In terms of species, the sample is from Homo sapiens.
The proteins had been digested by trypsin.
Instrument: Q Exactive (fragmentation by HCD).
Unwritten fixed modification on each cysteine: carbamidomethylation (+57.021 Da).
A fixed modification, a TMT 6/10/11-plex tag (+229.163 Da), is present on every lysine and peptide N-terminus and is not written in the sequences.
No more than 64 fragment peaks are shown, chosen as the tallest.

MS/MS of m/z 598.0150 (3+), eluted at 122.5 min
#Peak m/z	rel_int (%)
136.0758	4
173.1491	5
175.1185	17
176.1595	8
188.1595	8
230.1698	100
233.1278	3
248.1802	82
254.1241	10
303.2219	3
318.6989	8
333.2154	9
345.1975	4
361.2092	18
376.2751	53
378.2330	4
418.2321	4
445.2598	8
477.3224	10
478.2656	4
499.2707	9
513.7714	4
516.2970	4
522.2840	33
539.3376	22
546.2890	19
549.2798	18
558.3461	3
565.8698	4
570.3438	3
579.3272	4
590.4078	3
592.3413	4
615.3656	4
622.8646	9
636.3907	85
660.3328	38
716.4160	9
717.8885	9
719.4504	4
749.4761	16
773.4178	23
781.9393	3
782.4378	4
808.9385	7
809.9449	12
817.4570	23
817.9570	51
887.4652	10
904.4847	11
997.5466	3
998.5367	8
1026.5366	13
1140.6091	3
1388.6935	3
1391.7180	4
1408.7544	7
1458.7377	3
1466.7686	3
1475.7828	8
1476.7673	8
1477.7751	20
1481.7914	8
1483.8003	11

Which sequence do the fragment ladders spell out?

At charge 3+, a precursor m/z of 598.0150 gives a neutral mass of 1791.023 Da.

y ladder from the C-terminus, baseline water + proton = 19.018:
y1 376.2751: +357.2573 = K(+229.16)
y2 539.3376: +163.0625 = Y
y3 636.3907: +97.0531 = P
y4 749.4761: +113.0854 = L/I
Going from the last y ion to the whole peptide (MH+): 1042.55 = a stretch that the mass alone does not identify

b series read N-terminus first; origin at a proton (1.007):
b1 361.2092: +360.2019 = M with the terminal +229.16
b2 418.2321: +57.0229 = G
b3 546.2890: +128.0569 = Q
b4 660.3328: +114.0438 = N
b5 773.4178: +113.0850 = L/I
b6 887.4652: +114.0474 = N

From b 887.4652, y 749.4761 and the neutral mass: 156.10 = R

The peptide in the match is MGQNLNRIPYK, at 1791.023 Da by calculation. The ladders do not distinguish L from I.

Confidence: 0.99
Fragment annotation: {"230.1698": "tag ion", "636.3907": "y3", "376.2751": "y1", "660.3328": "b4", "522.2840": "b7++", "773.4178": "b5", "539.3376": "y2", "546.2890": "b3", "361.2092": "b1", "749.4761": "y4", "1026.5366": "b7-NH3", "887.4652": "b6", "333.2154": "a1", "716.4160": "y10++", "318.6989": "y3++", "418.2321": "b2", "136.0758": "imm. Y", "615.3656": "y8-NH3++", "513.7714": "b7-NH3++", "592.3413": "precursor-NH3+++", "558.3461": "y7-NH3++"}